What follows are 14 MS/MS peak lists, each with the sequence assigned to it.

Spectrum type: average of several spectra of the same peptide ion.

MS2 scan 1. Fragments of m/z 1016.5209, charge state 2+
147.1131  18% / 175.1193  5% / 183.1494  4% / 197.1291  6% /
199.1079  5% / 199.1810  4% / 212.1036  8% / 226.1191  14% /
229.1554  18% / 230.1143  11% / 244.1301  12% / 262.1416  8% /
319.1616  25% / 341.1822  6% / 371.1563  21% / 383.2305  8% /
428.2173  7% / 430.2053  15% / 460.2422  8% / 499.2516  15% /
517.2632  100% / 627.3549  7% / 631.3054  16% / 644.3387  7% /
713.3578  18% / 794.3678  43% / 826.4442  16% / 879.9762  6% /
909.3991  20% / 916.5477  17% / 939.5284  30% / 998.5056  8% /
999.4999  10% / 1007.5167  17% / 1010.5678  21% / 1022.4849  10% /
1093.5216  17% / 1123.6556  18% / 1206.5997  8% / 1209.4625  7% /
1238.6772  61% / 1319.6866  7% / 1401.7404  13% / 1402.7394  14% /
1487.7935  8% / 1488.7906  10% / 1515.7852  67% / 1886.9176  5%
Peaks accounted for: {"y1": 147.1131, "internal-PV": 197.1291, "internal-PT": 199.1079, "internal-NP": 212.1036, "y2-18": 244.1301, "y2": 262.1416, "y3": 319.1616, "internal-PTGD": 371.1563, "b4": 430.2053, "y5-18": 499.2516, "y5": 517.2632, "y6": 631.3054, "b7": 713.3578, "y7": 794.3678, "b8": 826.4442, "y16^2": 879.9762, "y8": 909.3991, "b9": 939.5284, "precursor-18^2": 1007.5167, "b10": 1010.5678, "y9": 1022.4849, "y10": 1093.5216, "b11": 1123.6556, "y11": 1206.5997, "b12": 1238.6772, "y12": 1319.6866, "b13": 1401.7404, "b13 13C": 1402.7394, "a14": 1487.7935, "a14 13C": 1488.7906, "b14": 1515.7852}
Peptide: GSERSPVLLALDYNPTGDK [high, 98%]
Residues the ladder does not order: G1-E3, S5-V7, P15-T16

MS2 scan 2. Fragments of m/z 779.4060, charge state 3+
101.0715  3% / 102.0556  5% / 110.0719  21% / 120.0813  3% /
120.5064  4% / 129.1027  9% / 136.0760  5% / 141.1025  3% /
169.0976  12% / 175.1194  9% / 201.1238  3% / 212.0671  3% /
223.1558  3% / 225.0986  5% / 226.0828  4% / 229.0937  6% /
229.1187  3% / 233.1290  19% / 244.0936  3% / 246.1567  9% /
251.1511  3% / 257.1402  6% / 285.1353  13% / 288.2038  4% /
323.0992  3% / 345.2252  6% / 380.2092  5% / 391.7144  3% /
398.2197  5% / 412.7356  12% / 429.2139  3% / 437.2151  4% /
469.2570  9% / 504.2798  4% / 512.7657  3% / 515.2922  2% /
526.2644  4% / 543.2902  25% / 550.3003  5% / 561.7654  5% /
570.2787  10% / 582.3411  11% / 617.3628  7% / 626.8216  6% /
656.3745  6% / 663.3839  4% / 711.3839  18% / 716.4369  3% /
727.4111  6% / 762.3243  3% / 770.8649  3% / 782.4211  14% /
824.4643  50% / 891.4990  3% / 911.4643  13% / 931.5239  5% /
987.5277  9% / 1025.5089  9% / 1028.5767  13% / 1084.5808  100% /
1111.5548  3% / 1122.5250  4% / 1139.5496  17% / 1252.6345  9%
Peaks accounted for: {"imm E": 102.0556, "imm H": 110.0719, "imm F": 120.0813, "imm Y": 136.0760, "internal-PA-28": 141.1025, "internal-PA": 169.0976, "y1": 175.1194, "internal-EN-18": 226.0828, "internal-NN": 229.0937, "internal-EN": 244.0936, "y2": 246.1567, "a2": 257.1402, "b2": 285.1353, "b3-18": 380.2092, "b7^2": 391.7144, "b3": 398.2197, "y8^2": 412.7356, "y4-17": 429.2139, "b4": 469.2570, "y5-17": 526.2644, "y5": 543.2902, "b10-17^2": 561.7654, "b10^2": 570.2787, "b5": 582.3411, "b11^2": 626.8216, "y6": 656.3745, "b6": 711.3839, "y7": 727.4111, "b7": 782.4211, "y8": 824.4643, "b8": 911.4643, "y9": 987.5277, "b9": 1025.5089, "y10": 1084.5808, "a10": 1111.5548, "b10-17": 1122.5250, "b10": 1139.5496, "b11": 1252.6345}
Peptide: HFLALEAENNLPYPALPAEAR [high, 99%]
Residues the ladder does not order: H1-F2, P17-E19

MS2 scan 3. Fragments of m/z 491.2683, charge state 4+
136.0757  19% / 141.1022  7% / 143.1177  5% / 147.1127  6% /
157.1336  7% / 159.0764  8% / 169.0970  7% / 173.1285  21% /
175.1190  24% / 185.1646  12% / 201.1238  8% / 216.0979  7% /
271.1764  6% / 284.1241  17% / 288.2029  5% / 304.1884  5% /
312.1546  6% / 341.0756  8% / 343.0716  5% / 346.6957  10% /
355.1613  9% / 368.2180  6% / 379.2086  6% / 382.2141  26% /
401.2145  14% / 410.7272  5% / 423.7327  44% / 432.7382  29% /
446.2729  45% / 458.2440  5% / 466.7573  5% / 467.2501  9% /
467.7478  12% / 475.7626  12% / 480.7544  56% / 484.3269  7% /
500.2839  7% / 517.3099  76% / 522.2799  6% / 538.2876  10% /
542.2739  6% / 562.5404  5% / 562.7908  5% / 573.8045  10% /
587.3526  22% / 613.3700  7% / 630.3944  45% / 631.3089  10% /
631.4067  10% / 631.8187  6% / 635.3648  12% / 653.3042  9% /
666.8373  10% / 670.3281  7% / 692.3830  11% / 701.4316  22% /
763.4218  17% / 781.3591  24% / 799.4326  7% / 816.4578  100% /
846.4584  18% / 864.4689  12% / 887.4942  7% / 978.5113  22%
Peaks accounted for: {"internal-PA-28": 141.1022, "internal-GT": 159.0764, "internal-PA": 169.0970, "y1": 175.1190, "internal-TN": 216.0979, "y2-17": 271.1764, "internal-PAN(deam)": 284.1241, "y2": 288.2029, "b6^2": 346.6957, "internal-PAN(deam)A": 355.1613, "b7^2": 382.2141, "b8-18^2": 423.7327, "b8^2": 432.7382, "y4": 446.2729, "b9-18^2": 480.7544, "y5-17": 500.2839, "y5": 517.3099, "b4": 522.2799, "b10^2": 538.2876, "b11^2": 573.8045, "y6-17": 613.3700, "y6": 630.3944, "y6 13C": 631.4067, "b5": 635.3648, "b13^2": 666.8373, "b6": 692.3830, "y7": 701.4316, "b7": 763.4218, "y8-17": 799.4326, "y8": 816.4578, "b8-18": 846.4584, "b8": 864.4689, "y9": 887.4942, "b9": 978.5113}
Peptide: HRDLLGATNPAN(deam)ALAGTLR [high, 99%]
Residues the ladder does not order: H1-L4, G16-T17

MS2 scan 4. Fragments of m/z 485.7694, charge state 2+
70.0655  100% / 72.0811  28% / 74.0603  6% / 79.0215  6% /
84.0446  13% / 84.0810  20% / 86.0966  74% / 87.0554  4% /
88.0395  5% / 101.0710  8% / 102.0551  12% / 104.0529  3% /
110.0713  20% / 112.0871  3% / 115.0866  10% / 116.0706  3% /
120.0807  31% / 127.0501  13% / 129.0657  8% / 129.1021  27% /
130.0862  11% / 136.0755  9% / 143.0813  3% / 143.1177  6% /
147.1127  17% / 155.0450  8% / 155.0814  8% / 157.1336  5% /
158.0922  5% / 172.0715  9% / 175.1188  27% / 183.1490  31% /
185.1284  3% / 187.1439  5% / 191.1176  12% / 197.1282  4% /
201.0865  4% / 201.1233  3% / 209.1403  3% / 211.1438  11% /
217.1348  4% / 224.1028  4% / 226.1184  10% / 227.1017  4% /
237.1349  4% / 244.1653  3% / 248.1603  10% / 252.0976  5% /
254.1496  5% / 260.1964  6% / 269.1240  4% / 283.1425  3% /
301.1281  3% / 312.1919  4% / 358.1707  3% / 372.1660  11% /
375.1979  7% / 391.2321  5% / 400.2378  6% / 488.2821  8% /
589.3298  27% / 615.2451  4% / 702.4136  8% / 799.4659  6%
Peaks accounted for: {"imm P": 70.0655, "imm T": 74.0603, "imm E-18": 84.0446, "imm L/I": 86.0966, "imm N": 87.0554, "imm E": 102.0551, "imm R-17": 112.0871, "b2-17": 155.0450, "internal-LA-28": 157.1336, "y1-17": 158.0922, "b2": 172.0715, "y1": 175.1188, "internal-PL-28": 183.1490, "internal-LA": 185.1284, "internal-AE": 201.0865, "internal-PL": 211.1438, "b3-17": 252.0976, "b3": 269.1240, "internal-PLT": 312.1919, "y3-17": 358.1707, "y3": 375.1979, "y7-18^2": 391.2321, "y7^2": 400.2378, "y4": 488.2821, "y5": 589.3298, "y6": 702.4136, "y7": 799.4659}
Peptide: GNPLTLAER [high, 99%]
Residues the ladder does not order: G1-N2, A7-E8

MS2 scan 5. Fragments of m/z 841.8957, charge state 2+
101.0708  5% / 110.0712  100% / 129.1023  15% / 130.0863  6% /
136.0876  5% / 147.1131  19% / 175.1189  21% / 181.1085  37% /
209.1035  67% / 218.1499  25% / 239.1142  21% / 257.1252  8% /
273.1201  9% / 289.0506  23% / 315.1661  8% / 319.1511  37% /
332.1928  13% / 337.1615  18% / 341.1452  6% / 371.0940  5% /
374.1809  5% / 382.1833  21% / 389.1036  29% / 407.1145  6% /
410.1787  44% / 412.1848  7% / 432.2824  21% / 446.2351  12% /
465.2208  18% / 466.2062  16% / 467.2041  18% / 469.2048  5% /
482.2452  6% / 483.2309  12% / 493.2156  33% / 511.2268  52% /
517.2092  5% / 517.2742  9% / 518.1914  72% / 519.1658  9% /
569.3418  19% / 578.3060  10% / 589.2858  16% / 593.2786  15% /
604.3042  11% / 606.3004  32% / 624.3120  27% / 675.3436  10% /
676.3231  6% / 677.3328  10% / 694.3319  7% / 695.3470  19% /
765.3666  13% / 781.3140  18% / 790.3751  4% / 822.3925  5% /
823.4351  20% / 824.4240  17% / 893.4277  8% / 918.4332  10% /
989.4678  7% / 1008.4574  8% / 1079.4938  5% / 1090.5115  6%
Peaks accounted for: {"imm Q": 101.0708, "imm H": 110.0712, "y1-18": 129.1023, "y1-17": 130.0863, "y1": 147.1131, "a2": 181.1085, "b2": 209.1035, "y2": 218.1499, "internal-QQ": 257.1252, "internal-SAN": 273.1201, "y3-17": 315.1661, "b3-18": 319.1511, "y3": 332.1928, "b3": 337.1615, "y4": 446.2351, "b4": 465.2208, "y5": 517.2742, "b5": 593.2786, "y6": 604.3042, "y7": 675.3436, "b6": 694.3319, "b7": 765.3666, "y8": 790.3751, "b8": 822.3925, "b9": 893.4277, "y10": 918.4332, "y11": 989.4678, "b10": 1008.4574, "b11": 1079.4938, "y12": 1090.5115}
Peptide: HAQQQTAGADASANNAK [high, 99%]
Residues the ladder does not order: H1-A2

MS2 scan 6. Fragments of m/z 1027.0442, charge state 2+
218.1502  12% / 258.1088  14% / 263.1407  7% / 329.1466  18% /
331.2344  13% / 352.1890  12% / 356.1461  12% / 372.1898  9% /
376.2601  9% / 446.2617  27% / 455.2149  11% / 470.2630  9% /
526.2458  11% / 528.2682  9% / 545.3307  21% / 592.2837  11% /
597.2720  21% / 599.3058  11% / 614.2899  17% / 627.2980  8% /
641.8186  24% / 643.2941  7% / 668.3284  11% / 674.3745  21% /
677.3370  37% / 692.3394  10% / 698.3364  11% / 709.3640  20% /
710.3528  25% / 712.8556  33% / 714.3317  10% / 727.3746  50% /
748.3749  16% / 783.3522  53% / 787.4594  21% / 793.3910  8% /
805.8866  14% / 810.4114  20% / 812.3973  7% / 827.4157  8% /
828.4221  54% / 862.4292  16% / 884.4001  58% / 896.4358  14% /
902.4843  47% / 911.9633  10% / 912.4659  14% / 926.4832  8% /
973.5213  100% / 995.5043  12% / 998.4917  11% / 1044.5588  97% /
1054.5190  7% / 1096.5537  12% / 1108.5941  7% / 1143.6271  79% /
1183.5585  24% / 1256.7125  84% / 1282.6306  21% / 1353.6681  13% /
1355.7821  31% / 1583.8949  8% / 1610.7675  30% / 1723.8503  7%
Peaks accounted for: {"internal-AAD": 258.1088, "internal-AAAD": 329.1466, "internal-PEE": 356.1461, "b5": 372.1898, "internal-PEEV": 455.2149, "internal-PEEVA": 526.2458, "b8": 614.2899, "b9-18": 709.3640, "b9-17": 710.3528, "b9": 727.3746, "b10-18": 810.4114, "b10": 828.4221, "b12": 1054.5190, "b13": 1183.5585, "b14": 1282.6306, "b15": 1353.6681, "b18": 1610.7675, "b19": 1723.8503}
Peptide: GSVGAGNAITPEEVAAADLVIV [fairly high, 90%]
Residues the ladder does not order: G1-A5, G6-A8, P11-E12, A16-D18, V20-V22

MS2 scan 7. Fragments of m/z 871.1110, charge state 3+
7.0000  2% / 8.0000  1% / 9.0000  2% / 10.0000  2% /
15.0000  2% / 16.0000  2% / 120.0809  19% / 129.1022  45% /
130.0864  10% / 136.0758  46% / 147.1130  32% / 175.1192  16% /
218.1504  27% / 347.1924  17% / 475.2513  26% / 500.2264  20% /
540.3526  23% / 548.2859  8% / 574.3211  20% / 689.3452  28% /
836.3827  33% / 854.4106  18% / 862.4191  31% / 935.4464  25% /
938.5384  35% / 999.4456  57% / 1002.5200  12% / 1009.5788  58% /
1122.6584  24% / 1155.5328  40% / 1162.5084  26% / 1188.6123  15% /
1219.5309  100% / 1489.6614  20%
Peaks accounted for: {"y1-18": 129.1022, "y1-17": 130.0864, "imm Y": 136.0758, "y1": 147.1130, "y2": 218.1504, "y3": 347.1924, "y4": 475.2513, "y8^2": 500.2264, "b6": 540.3526, "y5": 574.3211, "y6": 689.3452, "y7": 836.3827, "y8-64": 935.4464, "b12": 938.5384, "y8": 999.4456, "b13": 1009.5788, "b14": 1122.6584, "y10-64": 1155.5328, "y9": 1162.5084, "y10": 1219.5309, "y14": 1489.6614}
Peptide: GKGALIGAAAGAALGGGVGYYM(ox)DVQEAK [high, 99%]
Residues the ladder does not order: G1-I6, G7-A12, G15-V18

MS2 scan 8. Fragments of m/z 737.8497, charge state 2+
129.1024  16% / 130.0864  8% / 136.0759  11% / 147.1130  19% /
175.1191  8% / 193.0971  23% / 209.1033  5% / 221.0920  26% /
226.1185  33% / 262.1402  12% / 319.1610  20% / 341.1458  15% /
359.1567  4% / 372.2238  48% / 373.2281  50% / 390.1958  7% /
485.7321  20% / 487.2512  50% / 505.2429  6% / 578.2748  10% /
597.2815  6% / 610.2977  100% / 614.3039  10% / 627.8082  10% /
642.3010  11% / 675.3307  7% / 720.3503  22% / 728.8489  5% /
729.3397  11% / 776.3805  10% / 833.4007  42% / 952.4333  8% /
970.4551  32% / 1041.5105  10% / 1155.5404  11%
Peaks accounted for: {"y1-18": 129.1024, "y1-17": 130.0864, "imm Y": 136.0759, "y1": 147.1130, "a2": 193.0971, "internal-AH": 209.1033, "b2": 221.0920, "internal-PAG": 226.1185, "y2": 262.1402, "y3": 319.1610, "internal-PAGD": 341.1458, "y4": 390.1958, "y10^2": 485.7321, "y5": 487.2512, "b5": 505.2429, "y12^2": 578.2748, "a6": 614.3039, "y13^2": 627.8082, "b6": 642.3010, "y7": 675.3307, "precursor-18^2": 728.8489, "precursor-17^2": 729.3397, "y8": 776.3805, "y9": 833.4007, "y10": 970.4551, "y12": 1155.5404}
Peptide: GYVNAHGTSTPAGDK [high, 99%]
Residues the ladder does not order: G1-Y2, N4-A5, S9-T10

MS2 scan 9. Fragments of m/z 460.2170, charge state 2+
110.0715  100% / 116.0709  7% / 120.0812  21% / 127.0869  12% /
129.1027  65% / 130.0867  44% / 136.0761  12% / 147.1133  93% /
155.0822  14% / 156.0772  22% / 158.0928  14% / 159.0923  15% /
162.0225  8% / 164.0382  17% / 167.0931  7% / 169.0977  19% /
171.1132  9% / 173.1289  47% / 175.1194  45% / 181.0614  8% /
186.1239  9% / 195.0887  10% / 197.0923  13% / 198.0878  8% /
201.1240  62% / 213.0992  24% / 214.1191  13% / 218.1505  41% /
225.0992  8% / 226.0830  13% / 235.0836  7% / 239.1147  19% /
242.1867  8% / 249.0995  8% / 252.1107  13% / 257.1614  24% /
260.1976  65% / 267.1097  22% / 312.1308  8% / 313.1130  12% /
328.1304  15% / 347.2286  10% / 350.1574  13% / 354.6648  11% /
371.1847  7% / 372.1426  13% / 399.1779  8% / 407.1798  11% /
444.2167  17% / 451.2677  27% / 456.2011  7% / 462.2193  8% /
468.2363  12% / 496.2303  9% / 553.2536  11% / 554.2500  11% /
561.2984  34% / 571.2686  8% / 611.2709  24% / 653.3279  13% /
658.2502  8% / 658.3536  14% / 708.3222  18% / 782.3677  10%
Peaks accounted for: {"imm H": 110.0715, "imm Y": 136.0761, "y1-17": 158.0928, "y1": 175.1194, "b4-18^2": 226.0830, "a2": 239.1147, "b2-18": 249.0995, "b2": 267.1097, "y3": 451.2677, "y5": 653.3279, "y6": 782.3677}
Peptide: HESN(deam)YLR [high, 99%]
Residues the ladder does not order: S3-N4, Y5-L6

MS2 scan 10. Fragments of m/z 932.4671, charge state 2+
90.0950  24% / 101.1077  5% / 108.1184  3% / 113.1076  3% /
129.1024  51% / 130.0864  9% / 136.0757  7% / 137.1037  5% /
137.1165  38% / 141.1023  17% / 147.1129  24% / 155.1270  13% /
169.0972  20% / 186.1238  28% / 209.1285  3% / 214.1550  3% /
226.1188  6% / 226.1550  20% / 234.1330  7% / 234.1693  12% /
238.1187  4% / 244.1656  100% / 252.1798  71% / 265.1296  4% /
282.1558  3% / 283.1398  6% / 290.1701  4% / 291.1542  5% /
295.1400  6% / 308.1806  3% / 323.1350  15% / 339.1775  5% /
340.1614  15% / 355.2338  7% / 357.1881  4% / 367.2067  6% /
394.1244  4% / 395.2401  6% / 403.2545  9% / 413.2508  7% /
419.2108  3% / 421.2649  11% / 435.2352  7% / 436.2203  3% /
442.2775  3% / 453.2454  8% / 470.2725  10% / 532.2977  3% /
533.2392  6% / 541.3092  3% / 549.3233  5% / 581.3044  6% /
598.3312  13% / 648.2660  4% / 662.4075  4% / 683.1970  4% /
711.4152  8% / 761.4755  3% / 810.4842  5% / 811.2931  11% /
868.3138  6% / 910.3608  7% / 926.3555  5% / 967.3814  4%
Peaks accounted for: {"imm K": 101.1077, "y1-18": 129.1024, "y1-17": 130.0864, "imm Y": 136.0757, "y1": 147.1129, "y2-18": 226.1550, "y2": 244.1656, "b3-18": 282.1558, "b3-17": 283.1398, "internal-LQI": 355.2338, "internal-YDD": 394.1244, "b4-18": 395.2401, "b4": 413.2508, "b5": 541.3092}
Peptide: GNKLQIVKYDDAC(cam)DPK [fairly high, 85%]
Residues the ladder does not order: G1-L4, I6-D14

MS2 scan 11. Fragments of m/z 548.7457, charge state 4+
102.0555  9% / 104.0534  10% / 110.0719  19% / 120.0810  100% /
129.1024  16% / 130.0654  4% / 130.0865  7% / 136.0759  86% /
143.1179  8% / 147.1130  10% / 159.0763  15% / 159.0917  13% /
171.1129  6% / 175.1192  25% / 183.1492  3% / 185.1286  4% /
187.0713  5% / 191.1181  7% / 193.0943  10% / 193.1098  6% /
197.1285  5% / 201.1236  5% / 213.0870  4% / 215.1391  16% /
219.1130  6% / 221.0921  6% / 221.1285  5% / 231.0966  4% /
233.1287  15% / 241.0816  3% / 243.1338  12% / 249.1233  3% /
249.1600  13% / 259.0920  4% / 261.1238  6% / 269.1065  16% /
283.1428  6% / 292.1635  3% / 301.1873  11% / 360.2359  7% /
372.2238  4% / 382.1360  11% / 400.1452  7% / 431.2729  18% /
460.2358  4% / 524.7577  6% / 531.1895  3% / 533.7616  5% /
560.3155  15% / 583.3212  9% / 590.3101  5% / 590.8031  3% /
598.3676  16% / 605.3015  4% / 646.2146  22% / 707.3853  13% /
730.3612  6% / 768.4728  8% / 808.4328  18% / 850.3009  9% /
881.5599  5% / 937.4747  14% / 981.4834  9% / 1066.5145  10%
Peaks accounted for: {"imm E": 102.0555, "imm M": 104.0534, "imm H": 110.0719, "imm F": 120.0810, "imm Y": 136.0759, "y1": 175.1192, "internal-GY-28": 193.0943, "internal-ET-18": 213.0870, "internal-LE-28": 215.1391, "internal-GY": 221.0921, "internal-TF-28": 221.1285, "internal-ET": 231.0966, "internal-EE-18": 241.0816, "internal-LE": 243.1338, "internal-TF": 249.1233, "internal-EE": 259.0920, "b2": 269.1065, "y3": 360.2359, "b3-18": 382.1360, "b3": 400.1452, "y4": 431.2729, "y8-18^2": 460.2358, "y9-18^2": 524.7577, "b4": 531.1895, "y9^2": 533.7616, "y5": 560.3155, "y10^2": 590.3101, "y10^2 13C": 590.8031, "b5": 646.2146, "y6": 707.3853, "y7": 808.4328, "b7": 850.3009, "y8": 937.4747, "y9": 1066.5145}
Peptide: HMMMDFGYLEETFEAGKR [high, 99%]
Residues the ladder does not order: H1-M2, F6-G7, G16-K17

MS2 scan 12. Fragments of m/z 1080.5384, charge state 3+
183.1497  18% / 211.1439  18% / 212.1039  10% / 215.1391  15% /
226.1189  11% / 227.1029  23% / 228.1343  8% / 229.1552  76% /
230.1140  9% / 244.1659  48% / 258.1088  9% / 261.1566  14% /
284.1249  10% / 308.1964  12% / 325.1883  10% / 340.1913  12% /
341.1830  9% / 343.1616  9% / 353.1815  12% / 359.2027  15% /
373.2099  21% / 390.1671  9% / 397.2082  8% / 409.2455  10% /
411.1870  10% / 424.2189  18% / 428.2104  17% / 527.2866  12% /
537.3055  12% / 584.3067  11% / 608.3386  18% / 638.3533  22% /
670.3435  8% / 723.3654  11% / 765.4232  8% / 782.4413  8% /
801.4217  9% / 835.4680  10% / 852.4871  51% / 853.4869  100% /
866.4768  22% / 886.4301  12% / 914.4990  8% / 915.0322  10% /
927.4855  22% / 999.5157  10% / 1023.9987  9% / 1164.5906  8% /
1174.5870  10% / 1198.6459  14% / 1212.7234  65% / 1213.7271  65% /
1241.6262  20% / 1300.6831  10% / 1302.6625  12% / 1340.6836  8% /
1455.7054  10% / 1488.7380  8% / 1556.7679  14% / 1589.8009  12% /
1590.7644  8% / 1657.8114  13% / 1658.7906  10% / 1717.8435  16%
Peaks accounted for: {"y2": 261.1566, "y6-18^2": 353.1815, "y3": 424.2189, "y4": 537.3055, "y5": 608.3386, "y6": 723.3654, "y7": 886.4301, "y8": 999.5157, "y10": 1241.6262, "y11": 1340.6836, "y12": 1455.7054}
Peptide: HPYTVRSDKLPEYTPDVNQLYDALYNK [fairly high, 90%]
Residues the ladder does not order: H1-P15, N18-Q19, N26-K27

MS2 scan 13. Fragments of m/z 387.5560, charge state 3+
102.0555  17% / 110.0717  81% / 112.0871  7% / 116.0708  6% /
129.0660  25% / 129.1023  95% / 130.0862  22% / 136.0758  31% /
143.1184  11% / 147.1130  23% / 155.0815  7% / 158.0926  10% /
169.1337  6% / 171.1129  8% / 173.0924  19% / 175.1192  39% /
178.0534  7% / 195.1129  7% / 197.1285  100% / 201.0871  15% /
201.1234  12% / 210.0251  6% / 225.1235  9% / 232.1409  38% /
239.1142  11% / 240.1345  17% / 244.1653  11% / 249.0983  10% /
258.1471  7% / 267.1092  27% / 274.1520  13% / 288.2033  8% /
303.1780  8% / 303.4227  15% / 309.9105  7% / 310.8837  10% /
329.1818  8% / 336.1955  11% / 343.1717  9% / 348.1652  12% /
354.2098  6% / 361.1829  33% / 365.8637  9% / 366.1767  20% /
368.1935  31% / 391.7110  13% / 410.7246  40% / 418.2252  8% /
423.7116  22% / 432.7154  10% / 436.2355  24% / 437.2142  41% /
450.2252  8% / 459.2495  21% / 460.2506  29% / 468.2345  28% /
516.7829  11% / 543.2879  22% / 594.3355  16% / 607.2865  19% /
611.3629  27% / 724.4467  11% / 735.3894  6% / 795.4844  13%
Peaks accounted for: {"imm E": 102.0555, "imm H": 110.0717, "imm R-17": 112.0871, "y1-18": 129.1023, "y1-17": 130.0862, "y1": 147.1130, "y3^2": 171.1129, "a2": 239.1142, "y2": 244.1653, "b2-18": 249.0983, "b2": 267.1092, "b3-18": 348.1652, "y6-17^2": 354.2098, "b3": 366.1767, "b7^2": 410.7246, "b4": 437.2142, "b8^2": 459.2495, "y5-17": 594.3355, "y5": 611.3629, "y6": 724.4467, "y7": 795.4844}
Peptide: HEVALNRPPK [high, 99%]
Residues the ladder does not order: H1-E2, N6-R7

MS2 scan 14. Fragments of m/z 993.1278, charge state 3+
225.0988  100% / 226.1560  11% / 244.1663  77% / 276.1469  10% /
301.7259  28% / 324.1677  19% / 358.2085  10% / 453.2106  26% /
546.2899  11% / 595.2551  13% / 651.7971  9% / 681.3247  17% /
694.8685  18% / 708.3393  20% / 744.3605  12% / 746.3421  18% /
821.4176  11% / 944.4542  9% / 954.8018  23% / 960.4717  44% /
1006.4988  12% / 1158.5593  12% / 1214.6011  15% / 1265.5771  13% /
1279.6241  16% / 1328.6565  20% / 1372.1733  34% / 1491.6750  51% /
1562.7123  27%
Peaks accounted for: {"b2": 225.0988, "y2-18": 226.1560, "y2": 244.1663, "b3": 324.1677, "y3": 358.2085, "b4": 453.2106, "y5": 546.2899, "b10^2": 595.2551, "b11^2": 651.7971, "b6": 681.3247, "b13-98^2": 694.8685, "b12^2": 708.3393, "y14^2": 746.3421, "y7": 821.4176, "precursor-98^3": 960.4717, "y9": 1006.4988, "y12": 1265.5771, "y14": 1491.6750, "y15": 1562.7123}
Peptide: HSVELDS(ph)QGRIIAPEGSDNAFQTSNPK [high, 99%]
Residues the ladder does not order: H1-S2, L5-D6, S7-R10, P14-E15, G16-D18, N19-A20, F21-Q22, T23-S24, P26-K27

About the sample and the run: Sample origin: Escherichia coli. Note that fragmentation was by HCD.